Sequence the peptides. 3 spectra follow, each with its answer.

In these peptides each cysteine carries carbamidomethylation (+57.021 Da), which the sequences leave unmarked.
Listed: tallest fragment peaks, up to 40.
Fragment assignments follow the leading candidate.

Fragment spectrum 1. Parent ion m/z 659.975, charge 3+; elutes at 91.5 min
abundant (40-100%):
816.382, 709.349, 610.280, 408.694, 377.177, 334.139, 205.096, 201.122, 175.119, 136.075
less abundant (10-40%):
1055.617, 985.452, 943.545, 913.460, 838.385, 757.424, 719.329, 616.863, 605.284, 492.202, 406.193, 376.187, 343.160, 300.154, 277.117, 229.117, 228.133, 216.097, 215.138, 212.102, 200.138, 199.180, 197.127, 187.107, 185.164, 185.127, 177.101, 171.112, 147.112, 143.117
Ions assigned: {"175.119": "y(1) +R", "377.177": "y(3) +SN(+0.98)", "492.202": "y(4) +D", "605.284": "y(5) +L", "719.329": "y(6) +N", "816.382": "y(7) +P", "408.694": "y(7)^2", "171.112": "b(2) +GL", "143.117": "a(2)", "228.133": "int. GLG", "343.160": "int. NLD"}
Sequences that fit:
1. GLSTGLGDEGGFAPNLDSN(+0.98)R (prob. 0.90)
Modifications: deamidation on N19; Share of listed intensity explained: 34%; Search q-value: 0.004

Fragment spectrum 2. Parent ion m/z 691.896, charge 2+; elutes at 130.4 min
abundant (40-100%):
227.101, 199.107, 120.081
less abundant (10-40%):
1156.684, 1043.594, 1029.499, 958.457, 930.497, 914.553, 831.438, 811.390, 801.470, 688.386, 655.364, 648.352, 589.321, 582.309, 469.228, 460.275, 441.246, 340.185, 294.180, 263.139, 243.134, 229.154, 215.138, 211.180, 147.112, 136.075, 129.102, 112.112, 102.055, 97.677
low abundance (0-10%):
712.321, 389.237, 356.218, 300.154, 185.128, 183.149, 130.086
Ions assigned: {"147.112": "y(1) +K", "389.237": "y(3) +IE", "460.275": "y(4) +A", "589.321": "y(5) +E", "688.386": "y(6) +V", "801.470": "y(7) +I", "914.553": "y(8) +L", "1043.594": "y(9) +E", "1156.684": "y(10) +L", "227.101": "b(2) +(+26.02)-EA", "340.185": "b(3) +L", "469.228": "b(4) +E", "582.309": "b(5) +L", "129.102": "y(1)-H2O", "130.086": "y(1)-NH3", "199.107": "a(2)", "185.128": "int. AL", "215.138": "int. LE-CO", "243.134": "int. LE", "300.154": "int. VEA", "356.218": "int. LEL", "102.055": "immonium E"}
Sequences that fit:
1. (+26.02)-EALELIVEAIEK (prob. 0.90)
Modifications: an acetaldehyde adduct on the N-terminus; Share of listed intensity explained: 60%; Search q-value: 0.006

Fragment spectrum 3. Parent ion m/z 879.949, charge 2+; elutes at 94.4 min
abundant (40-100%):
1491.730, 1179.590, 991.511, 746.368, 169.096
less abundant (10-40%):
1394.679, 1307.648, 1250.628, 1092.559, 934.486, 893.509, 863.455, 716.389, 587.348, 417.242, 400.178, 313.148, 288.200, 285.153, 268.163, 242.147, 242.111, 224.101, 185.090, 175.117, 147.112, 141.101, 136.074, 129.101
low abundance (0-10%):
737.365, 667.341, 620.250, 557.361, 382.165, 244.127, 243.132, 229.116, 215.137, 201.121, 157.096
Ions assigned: {"175.117": "y(1) +R", "288.200": "y(2) +L", "417.242": "y(3) +E", "587.348": "y(5) +AV", "716.389": "y(6) +E", "863.455": "y(7) +F", "934.486": "y(8) +A", "991.511": "y(9) +G", "1092.559": "y(10) +T", "1179.590": "y(11) +S", "1250.628": "y(12) +A", "1307.648": "y(13) +G", "1394.679": "y(14) +S", "1491.730": "y(15) +P", "746.368": "y(15)^2", "169.096": "b(2) +(+26.02)-AA", "268.163": "b(3) +V", "667.341": "b(8)", "737.365": "y(15)-H2O^2", "141.101": "a(2)", "157.096": "int. PS-CO", "185.090": "int. PS", "201.121": "int. VE-CO", "215.137": "int. EL-CO", "224.101": "int. PSG-H2O", "229.116": "int. VE", "242.111": "int. PSG", "243.132": "int. EL", "313.148": "int. PSGA", "400.178": "int. PSGAS"}
Sequences that fit:
1. (+26.02)-AAVPSGASTGAFEAVELR (prob. 0.85)
Modifications: an acetaldehyde adduct on the N-terminus; Share of listed intensity explained: 87%; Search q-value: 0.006

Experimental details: Digestion protease: trypsin. Precursors were fragmented using HCD; instrument: Q Exactive Plus.